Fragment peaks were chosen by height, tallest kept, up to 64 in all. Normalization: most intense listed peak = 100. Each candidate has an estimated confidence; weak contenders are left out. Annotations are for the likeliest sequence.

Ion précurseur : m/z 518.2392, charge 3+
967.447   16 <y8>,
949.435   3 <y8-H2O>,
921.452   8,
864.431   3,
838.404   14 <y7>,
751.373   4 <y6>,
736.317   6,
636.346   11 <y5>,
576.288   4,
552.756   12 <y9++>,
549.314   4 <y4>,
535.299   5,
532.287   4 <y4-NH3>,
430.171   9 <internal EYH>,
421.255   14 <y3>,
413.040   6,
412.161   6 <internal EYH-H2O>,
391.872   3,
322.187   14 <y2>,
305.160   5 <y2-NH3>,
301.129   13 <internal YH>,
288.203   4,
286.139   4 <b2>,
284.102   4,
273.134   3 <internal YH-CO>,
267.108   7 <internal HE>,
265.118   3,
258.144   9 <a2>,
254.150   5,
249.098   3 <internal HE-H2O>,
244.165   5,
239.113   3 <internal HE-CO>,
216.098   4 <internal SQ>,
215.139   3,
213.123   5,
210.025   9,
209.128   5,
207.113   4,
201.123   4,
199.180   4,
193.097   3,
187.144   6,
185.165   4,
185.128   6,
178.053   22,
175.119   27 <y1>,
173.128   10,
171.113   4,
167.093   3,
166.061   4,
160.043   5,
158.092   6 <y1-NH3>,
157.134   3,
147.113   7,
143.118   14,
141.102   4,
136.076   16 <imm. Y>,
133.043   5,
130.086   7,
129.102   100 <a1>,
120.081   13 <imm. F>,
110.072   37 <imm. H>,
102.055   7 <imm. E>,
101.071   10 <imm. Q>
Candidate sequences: {"(+57.02)-VEYHESDSQVFR": "70%"}

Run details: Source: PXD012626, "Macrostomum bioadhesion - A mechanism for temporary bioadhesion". Source organism: Macrostomum lignano. Sample conditions: strain: DV1; material: adhesive footprints. Digestion was done with trypsin. MS instrument: Q Exactive | fragmentation: HCD.